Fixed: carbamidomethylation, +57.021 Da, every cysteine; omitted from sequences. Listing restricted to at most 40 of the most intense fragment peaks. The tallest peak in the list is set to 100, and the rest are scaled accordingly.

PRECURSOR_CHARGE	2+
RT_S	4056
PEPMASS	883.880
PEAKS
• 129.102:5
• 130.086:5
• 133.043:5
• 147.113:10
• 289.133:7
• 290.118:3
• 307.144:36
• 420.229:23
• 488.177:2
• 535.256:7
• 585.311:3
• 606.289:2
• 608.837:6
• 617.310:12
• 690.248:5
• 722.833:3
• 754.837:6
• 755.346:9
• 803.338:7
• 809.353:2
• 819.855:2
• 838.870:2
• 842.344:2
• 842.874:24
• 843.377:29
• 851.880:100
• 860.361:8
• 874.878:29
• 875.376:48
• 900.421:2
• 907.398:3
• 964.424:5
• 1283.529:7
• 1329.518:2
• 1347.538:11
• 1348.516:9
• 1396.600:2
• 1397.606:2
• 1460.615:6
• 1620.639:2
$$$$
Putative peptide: EECDRLGPGM[+15.9949]ADICK
P(correct): 0.99
Modifications: oxidation on M10
Elemental formula: C69H115N21O27S3
Theoretical neutral mass: 1765.7433 Da
Bonds covered: 10 of 14
From protein: Prosaposin (PSAP, P07602)
Observed mass: 1765.745 Da
Order not shown by the fragments: C3-D4, P8-M10
Fragment annotation: 147.113 y1; 307.144 y2; 420.229 y3; 535.256 y4; 606.289 y5; 907.398 y8; 964.424 y9; 617.310 y11²⁺; 754.837 y13²⁺; 690.248 b5; 803.338 b6; 860.361 b7; 1347.538 b12; 1460.615 b13; 1620.639 b14; 129.102 y1-H2O; 130.086 y1-NH3; 289.133 y2-H2O; 290.118 y2-NH3; 900.421 y9-CH4SO; 585.311 y11-CH4SO²⁺; 842.344 b7-H2O; 1283.529 b12-CH4SO; 1329.518 b12-H2O; 851.880 parent-CH4SO²⁺; 874.878 parent-H2O²⁺; 875.376 parent-NH3²⁺; 133.043 immonium C(cam); 755.346 y13²⁺ 13C

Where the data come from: Species sampled: Homo sapiens. Conditions of this sample: material: colorectal tissue, microdissected cells (FFPE); clinical group: adenoma. Protease for the digest: trypsin. The method of fragmentation was HCD.